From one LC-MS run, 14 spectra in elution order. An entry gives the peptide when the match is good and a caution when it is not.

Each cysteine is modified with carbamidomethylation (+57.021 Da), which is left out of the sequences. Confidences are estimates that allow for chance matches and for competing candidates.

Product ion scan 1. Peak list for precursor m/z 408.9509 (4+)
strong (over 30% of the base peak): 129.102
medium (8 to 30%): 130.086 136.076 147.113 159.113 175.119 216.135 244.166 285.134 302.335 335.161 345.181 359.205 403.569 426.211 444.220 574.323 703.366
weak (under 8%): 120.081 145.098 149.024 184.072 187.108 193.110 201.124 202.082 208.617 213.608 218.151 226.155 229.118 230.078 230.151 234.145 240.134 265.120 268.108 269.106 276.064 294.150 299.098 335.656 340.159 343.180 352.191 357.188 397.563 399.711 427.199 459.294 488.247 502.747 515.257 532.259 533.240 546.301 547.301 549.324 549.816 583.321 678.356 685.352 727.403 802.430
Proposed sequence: KNNSANDSVEDSKPK [confident, 99%]
Formula: C65H109N21O28; Observed mass: 1631.774 Da; Order not fixed by the main ion series: K1-N3, D7-S8, S12-K13
Peak assignments: 129.102 is y1-18, 130.086 is y1-17, 147.113 is y1, 213.608 is b4-18^2+, 226.155 is y2-18, 230.151 is y4^2+, 244.166 is y2, 340.159 is b3-17, 343.180 is y6-18^2+, 352.191 is y6^2+, 357.188 is b3, 426.211 is y12^3+, 427.199 is b4-17, 444.220 is b4, 459.294 is y4, 502.747 is y9^2+, 515.257 is b5, 574.323 is y5, 685.352 is y6-18, 703.366 is y6, 802.430 is y7

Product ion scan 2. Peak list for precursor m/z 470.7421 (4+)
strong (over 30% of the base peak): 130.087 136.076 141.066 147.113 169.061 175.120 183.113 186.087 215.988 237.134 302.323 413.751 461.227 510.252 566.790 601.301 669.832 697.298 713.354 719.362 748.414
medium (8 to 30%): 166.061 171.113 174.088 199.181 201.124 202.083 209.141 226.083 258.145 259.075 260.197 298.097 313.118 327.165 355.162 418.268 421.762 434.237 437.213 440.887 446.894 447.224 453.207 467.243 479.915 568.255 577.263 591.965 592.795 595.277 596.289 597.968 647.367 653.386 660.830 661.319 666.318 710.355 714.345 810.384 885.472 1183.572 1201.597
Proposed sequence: ANSGIVHCGVHTTQGTLK [confident, 99%]
Formula: C78H130N26O26S; Taxon: Giardia duodenalis; Observed mass: 1878.939 Da; Order not fixed by the main ion series: A1-N2, S3-I5, C8-V10, T13-Q14, G15-T16
Peak assignments: 130.087 is y1-17, 147.113 is y1, 169.061 is b2-17, 186.087 is b2, 201.124 is y4-17^2+, 258.145 is SGI internal, 260.197 is y2, 313.118 is b4-17, 418.268 is y4, 434.237 is y8-18^2+, 446.894 is y12^3+, 447.224 is y12^3+ isotope, 479.915 is y13^3+, 510.252 is IVHC internal, 592.795 is y11-17^2+, 601.301 is y11^2+, 647.367 is y6, 660.830 is y12-18^2+, 661.319 is y12-17^2+, 669.832 is y12^2+, 710.355 is y13-18^2+, 719.362 is y13^2+, 748.414 is y7, 885.472 is y8, 1183.572 is y11-18, 1201.597 is y11

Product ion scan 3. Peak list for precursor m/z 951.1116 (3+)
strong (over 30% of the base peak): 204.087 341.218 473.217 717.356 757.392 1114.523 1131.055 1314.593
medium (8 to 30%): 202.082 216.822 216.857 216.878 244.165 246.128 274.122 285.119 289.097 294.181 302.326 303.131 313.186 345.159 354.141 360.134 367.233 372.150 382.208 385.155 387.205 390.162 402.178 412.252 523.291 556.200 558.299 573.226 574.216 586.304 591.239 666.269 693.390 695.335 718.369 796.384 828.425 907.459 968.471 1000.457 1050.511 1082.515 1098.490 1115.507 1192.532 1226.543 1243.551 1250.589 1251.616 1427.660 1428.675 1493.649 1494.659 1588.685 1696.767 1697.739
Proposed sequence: SNTSSNPPGPDSDLKKEETATGDSAAFK [fairly confident, 90%]
Formula: C118H187N33O49; Observed mass: 2850.313 Da; Order not fixed by the main ion series: S1-N2, S5-N6, P8-K16, T19-A20, G22-D23, S24-A26, F27-K28
Peak assignments: 202.082 is b2, 285.119 is b3-18, 294.181 is y2, 303.131 is b3, 372.150 is b4-18, 390.162 is b4, 523.291 is y5, 573.226 is b6-18, 574.216 is b6-17, 591.239 is b6, 695.335 is y7, 796.384 is y8, 968.471 is y10, 1082.515 is y21^2+, 1098.490 is b22-18^2+, 1131.055 is y22^2+, 1226.543 is y12

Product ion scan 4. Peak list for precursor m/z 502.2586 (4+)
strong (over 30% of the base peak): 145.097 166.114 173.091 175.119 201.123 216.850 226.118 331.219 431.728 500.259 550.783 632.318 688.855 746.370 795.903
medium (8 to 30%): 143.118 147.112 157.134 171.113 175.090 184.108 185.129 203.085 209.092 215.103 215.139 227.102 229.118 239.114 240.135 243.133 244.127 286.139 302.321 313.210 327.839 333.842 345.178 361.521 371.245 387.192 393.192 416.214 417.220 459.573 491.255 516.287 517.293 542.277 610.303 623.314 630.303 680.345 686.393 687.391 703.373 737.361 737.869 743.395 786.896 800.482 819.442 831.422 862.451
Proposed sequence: DKTAVDLYTHTFAPDRR [confident, 99%]
Formula: C88H136N26O28; Observed mass: 2005.005 Da; Order not fixed by the main ion series: D1-K2, F12-D15
Peak assignments: 143.118 is AV-28 internal, 166.114 is y2^2+, 171.113 is AV internal, 173.091 is b3^2+, 175.119 is y1, 201.123 is DL-28 internal, 215.103 is VD internal, 226.118 is b2-18, 227.102 is b2-17, 229.118 is DL internal, 239.114 is TH internal, 244.127 is b2, 286.139 is AVD internal, 313.210 is y2-18, 331.219 is y2, 333.842 is y8^3+, 345.178 is b3, 416.214 is b4, 431.728 is y7^2+, 459.573 is y11^3+, 491.255 is y8-18^2+, 500.259 is y8^2+, 542.277 is y9-17^2+, 550.783 is y9^2+, 623.314 is b11^2+, 630.303 is b6, 632.318 is y10^2+, 680.345 is y11-17^2+, 688.855 is y11^2+, 737.361 is y12-18^2+, 737.869 is y12-18^2+ isotope, 743.395 is b7, 746.370 is y12^2+, 786.896 is y13-18^2+, 795.903 is y13^2+, 831.422 is y14^2+, 862.451 is y7

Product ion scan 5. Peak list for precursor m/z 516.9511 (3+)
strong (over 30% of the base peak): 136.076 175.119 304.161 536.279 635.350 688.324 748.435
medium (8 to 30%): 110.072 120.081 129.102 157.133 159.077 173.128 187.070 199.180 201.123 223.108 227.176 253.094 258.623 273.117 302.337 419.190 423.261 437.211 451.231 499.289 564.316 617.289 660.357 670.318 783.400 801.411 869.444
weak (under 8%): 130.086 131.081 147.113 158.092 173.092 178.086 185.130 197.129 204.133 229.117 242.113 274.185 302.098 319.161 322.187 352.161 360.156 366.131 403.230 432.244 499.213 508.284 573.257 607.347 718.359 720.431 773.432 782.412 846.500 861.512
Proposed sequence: AIHDVVLIATPDER [confident, 99%]
Formula: C68H113N19O22; Observed mass: 1547.831 Da; Order not fixed by the main ion series: A1-I2
Peak assignments: 110.072 is imm. H, 157.133 is a2, 158.092 is y1-17, 173.092 is AT internal, 175.119 is y1, 185.130 is b2, 199.180 is LI-28 internal, 227.176 is LI internal, 253.094 is HD internal, 258.623 is y4^2+, 304.161 is y2, 322.187 is b3, 352.161 is HDV internal, 419.190 is y3, 437.211 is b4, 451.231 is HDVV internal, 499.213 is y4-17, 508.284 is a5, 536.279 is b5, 617.289 is y5, 635.350 is b6, 670.318 is y6-18, 688.324 is y6, 748.435 is b7, 783.400 is y7-18, 801.411 is y7, 861.512 is b8
Another precursor seems to contribute: YSDMIYLK, 2+, precursor 516.76. Ions: 147.113 is y1, 366.131 is b3, 423.261 is y3, 782.412 is y6, 869.444 is y7

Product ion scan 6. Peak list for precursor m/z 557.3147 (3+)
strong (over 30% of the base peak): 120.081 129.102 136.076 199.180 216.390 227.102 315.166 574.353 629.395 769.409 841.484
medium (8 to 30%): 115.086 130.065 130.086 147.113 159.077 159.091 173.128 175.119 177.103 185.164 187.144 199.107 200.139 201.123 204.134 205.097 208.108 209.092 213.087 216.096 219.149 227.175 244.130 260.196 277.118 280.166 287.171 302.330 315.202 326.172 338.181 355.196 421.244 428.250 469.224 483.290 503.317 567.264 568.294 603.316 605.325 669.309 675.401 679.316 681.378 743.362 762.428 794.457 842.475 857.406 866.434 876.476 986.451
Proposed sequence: MSIHVLLNSTADKIK [confident, 99%]
Formula: C73H128N20O22S; Observed mass: 1668.922 Da; Order not fixed by the main ion series: M1-H4, D12-K13
Peak assignments: 129.102 is y1-18, 130.086 is y1-17, 147.113 is y1, 260.196 is y2, 469.224 is b4, 503.317 is y4, 568.294 is b5, 574.353 is y5, 675.401 is y6, 681.378 is b6, 762.428 is y7, 794.457 is b7, 876.476 is y8

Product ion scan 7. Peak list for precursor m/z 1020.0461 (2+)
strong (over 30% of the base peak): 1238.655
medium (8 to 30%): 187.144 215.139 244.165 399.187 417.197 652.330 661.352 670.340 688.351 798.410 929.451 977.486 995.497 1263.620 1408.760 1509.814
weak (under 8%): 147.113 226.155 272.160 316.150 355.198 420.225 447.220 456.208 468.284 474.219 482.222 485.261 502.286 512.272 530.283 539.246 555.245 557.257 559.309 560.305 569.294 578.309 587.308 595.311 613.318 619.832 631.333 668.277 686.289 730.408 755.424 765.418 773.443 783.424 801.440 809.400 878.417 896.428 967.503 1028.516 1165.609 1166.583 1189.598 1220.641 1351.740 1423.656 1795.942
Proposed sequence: TISDLTGIPLVMHGSSSVPK [confident, 99%]
Formula: C89H151N23O29S; Taxon: Giardia duodenalis; Observed mass: 2038.078 Da; Order not fixed by the main ion series: T1-I2, S3-D4, P9-L10, G14-V18
Peak assignments: 147.113 is y1, 187.144 is a2, 215.139 is b2, 226.155 is y2-18, 244.165 is y2, 272.160 is LTG internal, 316.150 is ISD internal, 399.187 is b4-18, 417.197 is b4, 502.286 is a5, 512.272 is b5-18, 530.283 is b5, 578.309 is PLVMH internal, 587.308 is y6-17, 613.318 is b6-18, 619.832 is y12^2+, 631.333 is b6, 661.352 is y7, 670.340 is b7-18, 688.351 is b7, 773.443 is a8, 783.424 is b8-18, 798.410 is y8, 801.440 is b8, 929.451 is y9, 1028.516 is y10, 1220.641 is y12-18, 1238.655 is y12, 1351.740 is y13, 1408.760 is y14, 1509.814 is y15

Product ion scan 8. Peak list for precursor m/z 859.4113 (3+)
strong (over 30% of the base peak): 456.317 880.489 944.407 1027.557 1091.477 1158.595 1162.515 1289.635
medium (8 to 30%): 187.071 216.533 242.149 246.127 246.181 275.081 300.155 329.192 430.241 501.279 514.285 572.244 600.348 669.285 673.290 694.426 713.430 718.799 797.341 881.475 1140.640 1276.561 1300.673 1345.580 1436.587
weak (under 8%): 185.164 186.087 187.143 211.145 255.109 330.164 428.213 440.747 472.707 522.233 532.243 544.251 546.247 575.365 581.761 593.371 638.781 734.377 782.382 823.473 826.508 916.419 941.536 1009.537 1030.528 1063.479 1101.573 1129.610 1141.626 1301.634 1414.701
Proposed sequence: DSVTHEQFFANCIFGETHPIVK [confident, 99%]
Formula: C116H170N30O35S; Taxon: Giardia duodenalis; Observed mass: 2575.212 Da; Order not fixed by the main ion series: D1-E6, P19-I20, V21-K22
Peak assignments: 186.087 is AN internal, 211.145 is PI internal, 246.181 is y2, 275.081 is NC internal, 440.747 is y8^2+, 456.317 is y4, 472.707 is b8^2+, 514.285 is y9^2+, 522.233 is b5-18, 546.247 is b9^2+, 581.761 is b10^2+, 593.371 is y5, 638.781 is b11^2+, 669.285 is b6, 694.426 is y6, 718.799 is b12^2+, 734.377 is y13-18^2+, 797.341 is b7, 823.473 is y7, 880.489 is y8, 916.419 is a8, 944.407 is b8, 1009.537 is y9-18, 1027.557 is y9, 1063.479 is a9, 1091.477 is b9, 1140.640 is y10, 1162.515 is b10, 1276.561 is b11, 1300.673 is y11, 1414.701 is y12, 1436.587 is b12
Another precursor seems to contribute: DALQMGCDILVATPGR, 2+, precursor 858.92. Ions: 187.071 is b2, 300.155 is b3, 329.192 is y3, 428.213 is b4, 430.241 is y4, 501.279 is y5, 600.348 is y6, 713.430 is y7, 826.508 is y8, 941.536 is y9, 1101.573 is y10, 1158.595 is y11, 1289.635 is y12

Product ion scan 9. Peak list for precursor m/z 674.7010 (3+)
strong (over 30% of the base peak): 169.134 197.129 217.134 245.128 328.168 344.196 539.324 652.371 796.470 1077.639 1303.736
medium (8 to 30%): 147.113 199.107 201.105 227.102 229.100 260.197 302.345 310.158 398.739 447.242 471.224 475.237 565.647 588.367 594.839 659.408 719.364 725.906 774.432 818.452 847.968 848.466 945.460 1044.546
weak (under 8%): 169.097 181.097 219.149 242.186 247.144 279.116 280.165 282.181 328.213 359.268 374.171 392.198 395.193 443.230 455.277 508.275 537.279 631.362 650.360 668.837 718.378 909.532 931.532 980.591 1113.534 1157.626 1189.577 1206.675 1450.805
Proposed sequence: MPVFPFPEPAIHATGAVLK [confident, 99%]
Formula: C97H148N22O23S; Taxon: Giardia duodenalis; Observed mass: 2021.081 Da; Order not fixed by the main ion series: M1-P2, T14-A16
Peak assignments: 147.113 is y1, 169.097 is PA internal, 169.134 is PV-28 internal, 197.129 is PV internal, 199.107 is PE-28 internal, 201.105 is a2, 217.134 is FP-28 internal, 219.149 is VF-28 internal, 227.102 is PE internal, 229.100 is b2, 242.186 is y2-18, 245.128 is FP internal, 247.144 is VF internal, 260.197 is y2, 282.181 is PAI internal, 310.158 is b3-18, 328.168 is b3, 344.196 is PVF internal, 359.268 is y3, 374.171 is FPE internal, 392.198 is FPF internal, 395.193 is PEPA internal, 398.739 is y8^2+, 447.242 is a4, 455.277 is y9^2+, 471.224 is PFPE internal, 475.237 is b4, 508.275 is PEPAI internal, 539.324 is y11^2+, 565.647 is y16^3+, 588.367 is y6, 594.839 is y12-18^2+, 652.371 is y13^2+, 659.408 is y7, 719.364 is b6, 725.906 is y14^2+, 774.432 is y15^2+, 796.470 is y8, 847.968 is y16^2+, 848.466 is y16^2+ isotope, 945.460 is b8, 980.591 is y10, 1077.639 is y11, 1113.534 is b10, 1206.675 is y12, 1303.736 is y13, 1450.805 is y14

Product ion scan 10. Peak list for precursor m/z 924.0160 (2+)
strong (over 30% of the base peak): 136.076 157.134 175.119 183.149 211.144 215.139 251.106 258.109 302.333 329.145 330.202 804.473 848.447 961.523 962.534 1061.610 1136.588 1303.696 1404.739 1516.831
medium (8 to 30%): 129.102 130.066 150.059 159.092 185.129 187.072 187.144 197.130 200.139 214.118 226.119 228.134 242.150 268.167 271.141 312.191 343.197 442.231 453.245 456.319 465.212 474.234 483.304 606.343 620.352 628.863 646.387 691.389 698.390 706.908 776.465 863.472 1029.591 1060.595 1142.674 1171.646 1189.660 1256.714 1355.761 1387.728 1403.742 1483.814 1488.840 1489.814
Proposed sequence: AIAGLQHLPQLNVGALTM [confident, 99%]
Formula: C82H139N23O23S; Taxon: Giardia duodenalis; Observed mass: 1846.017 Da; Order not fixed by the main ion series: A1-I2, A3-H7, P9-Q10, A15-L16
Peak assignments: 150.059 is y1, 157.134 is a2, 185.129 is b2, 228.134 is VGA internal, 242.150 is IAG internal, 251.106 is y2, 271.141 is NVG internal, 343.197 is GALT internal, 453.245 is PQLN internal, 474.234 is y5-18, 620.352 is b12-17^2+, 628.863 is b12^2+, 691.389 is b7, 698.390 is b14-17^2+, 706.908 is b14^2+, 804.473 is b8, 1029.591 is b10, 1142.674 is b11, 1256.714 is b12, 1355.761 is b13, 1403.742 is y13-18, 1404.739 is y13-17, 1516.831 is y14-18

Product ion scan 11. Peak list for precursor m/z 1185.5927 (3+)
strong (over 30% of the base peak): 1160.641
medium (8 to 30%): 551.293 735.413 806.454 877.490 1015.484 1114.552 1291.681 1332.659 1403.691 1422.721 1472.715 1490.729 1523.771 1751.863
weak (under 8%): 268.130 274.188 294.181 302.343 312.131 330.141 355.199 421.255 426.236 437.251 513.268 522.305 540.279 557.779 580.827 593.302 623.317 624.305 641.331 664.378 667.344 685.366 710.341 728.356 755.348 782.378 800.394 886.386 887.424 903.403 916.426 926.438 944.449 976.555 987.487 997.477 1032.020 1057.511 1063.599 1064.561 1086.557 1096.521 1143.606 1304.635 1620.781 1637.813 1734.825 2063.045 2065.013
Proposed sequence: VALHTYDSGAVAFASPTLNNTM(+15.99)MPSIAAALNYVK [tentative, 45%] or VALHTYDSGAVAFASPTLNNTMM(+15.99)PSIAAALNYVK [tentative, 40%]
Taxon: Giardia duodenalis; Observed mass: 3553.756 Da
Peak assignments, taking the likeliest candidate: 312.131 is NNT-18 internal, 330.141 is NNT internal, 421.255 is b4, 426.236 is PTLN internal, 522.305 is b5, 540.279 is PTLNN internal, 557.779 is b11^2+, 593.302 is b12^2+, 685.366 is b6, 782.378 is b7-18, 800.394 is b7, 887.424 is b8, 926.438 is b9-18, 944.449 is b9, 987.487 is a10, 997.477 is b10-18, 1015.484 is b10, 1057.511 is b21-17^2+, 1086.557 is a11, 1114.552 is b11, 1332.659 is b13, 1403.691 is b14, 1472.715 is b15-18, 1490.729 is b15

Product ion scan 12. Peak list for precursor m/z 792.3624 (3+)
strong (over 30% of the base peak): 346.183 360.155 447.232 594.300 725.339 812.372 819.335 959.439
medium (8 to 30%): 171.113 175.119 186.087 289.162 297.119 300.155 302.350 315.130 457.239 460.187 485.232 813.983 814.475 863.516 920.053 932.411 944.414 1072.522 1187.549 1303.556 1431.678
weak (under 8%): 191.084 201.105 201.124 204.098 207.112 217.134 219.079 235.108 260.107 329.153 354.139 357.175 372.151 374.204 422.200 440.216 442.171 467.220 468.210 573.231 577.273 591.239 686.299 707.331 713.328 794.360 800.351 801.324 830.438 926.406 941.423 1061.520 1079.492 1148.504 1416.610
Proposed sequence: GIEGQPMSGSPFDIFSMFTGGGR [confident, 99%]
Formula: C104H155N27O33S2; Observed mass: 2374.065 Da; Order not fixed by the main ion series: G1-I2, P6-M7, S8-S10, P11-F12
Peak assignments: 171.113 is b2, 175.119 is y1, 186.087 is GQ internal, 191.084 is MS-28 internal, 207.112 is FS-28 internal, 219.079 is MS internal, 235.108 is FS internal, 289.162 is y3, 297.119 is EGQ-18 internal, 300.155 is b3, 315.130 is EGQ internal, 329.153 is y4-17, 346.183 is y4, 357.175 is b4, 360.155 is PFD internal, 447.232 is y5, 457.239 is a5, 460.187 is PMSGS internal, 467.220 is b5-18, 468.210 is b5-17, 485.232 is b5, 577.273 is y6-17, 594.300 is y6, 707.331 is y7-18, 713.328 is b7, 725.339 is y7, 794.360 is y8-18, 812.372 is y8, 926.406 is b10-18, 941.423 is y9-18, 944.414 is b10, 959.439 is y9, 1072.522 is y10, 1187.549 is y11, 1303.556 is b13, 1431.678 is y13

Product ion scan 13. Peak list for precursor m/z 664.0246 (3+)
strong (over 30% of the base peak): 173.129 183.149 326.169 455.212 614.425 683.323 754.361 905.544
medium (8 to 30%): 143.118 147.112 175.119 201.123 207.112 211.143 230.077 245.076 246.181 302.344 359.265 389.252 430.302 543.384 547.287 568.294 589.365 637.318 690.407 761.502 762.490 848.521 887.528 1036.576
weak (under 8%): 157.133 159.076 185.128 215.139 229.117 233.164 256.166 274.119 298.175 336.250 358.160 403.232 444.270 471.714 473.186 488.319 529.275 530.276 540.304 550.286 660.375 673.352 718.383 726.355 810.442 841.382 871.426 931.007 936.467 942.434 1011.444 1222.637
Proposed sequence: SLPIDEIDAMGSFALAIVK [confident, 99%]
Formula: C90H148N20O28S; Observed mass: 1989.052 Da; Order not fixed by the main ion series: S1-L2, I4-I7, D8-A9, S12-F13
Peak assignments: 147.112 is y1, 157.133 is AL-28 internal, 173.129 is a2, 183.149 is LP-28 internal, 185.128 is AL internal, 201.123 is b2, 211.143 is LP internal, 229.117 is ID internal, 245.076 is DE internal, 246.181 is y2, 256.166 is ALA internal, 298.175 is b3, 326.169 is PID internal, 358.160 is IDE internal, 359.265 is y3, 403.232 is FALA internal, 430.302 is y4, 444.270 is y9-18^2+, 455.212 is PIDE internal, 473.186 is DEID internal, 543.384 is y5, 568.294 is PIDEI internal, 614.425 is y6, 637.318 is b6-18, 683.323 is PIDEID internal, 848.521 is y8, 887.528 is y9-18, 905.544 is y9, 936.467 is b9-18, 1036.576 is y10, 1222.637 is y12

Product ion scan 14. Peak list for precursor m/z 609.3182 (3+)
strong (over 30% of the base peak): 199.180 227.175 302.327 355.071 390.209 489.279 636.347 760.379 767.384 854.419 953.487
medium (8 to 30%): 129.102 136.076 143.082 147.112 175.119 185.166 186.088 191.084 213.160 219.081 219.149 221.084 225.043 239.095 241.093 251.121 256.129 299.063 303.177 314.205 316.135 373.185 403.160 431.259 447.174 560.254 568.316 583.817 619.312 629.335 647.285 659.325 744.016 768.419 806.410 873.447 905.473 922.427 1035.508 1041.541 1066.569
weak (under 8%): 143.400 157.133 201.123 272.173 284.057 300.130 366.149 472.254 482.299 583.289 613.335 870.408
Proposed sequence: LISPAMM(+15.99)LVSMFVSQR [tentative, 50%] or LISPAM(+15.99)MLVSMFVSQR [tentative, 50%]
Taxon: Giardia duodenalis; Observed mass: 1824.933 Da
Peak assignments, taking the likeliest candidate: 175.119 is y1, 185.166 is LV-28 internal, 191.084 is SM-28 internal, 199.180 is a2, 201.123 is IS internal, 213.160 is LV internal, 219.081 is SM internal, 227.175 is b2, 256.129 is SPA internal, 303.177 is y2, 314.205 is b3, 366.149 is SMF internal, 373.185 is y3-17, 390.209 is y3, 447.174 is PAMM(+15.99) internal, 472.254 is y4-17, 482.299 is b5, 489.279 is y4, 560.254 is PAMM(+15.99)L internal, 613.335 is b6, 619.312 is y5-17, 636.347 is y5, 659.325 is PAMM(+15.99)LV internal, 760.379 is b7, 767.384 is y6, 854.419 is y7, 873.447 is b8, 953.487 is y8, 1041.541 is b10-18, 1066.569 is y9

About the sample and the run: Sample source (organism): Giardia duodenalis assemblage B. Sample details: strain: WBC6; material: trophozoites; genotype: wild type (untransfected); medium: modified TYI-S-33. Digest: trypsin. Precursors were fragmented using HCD; instrument: Q Exactive HF.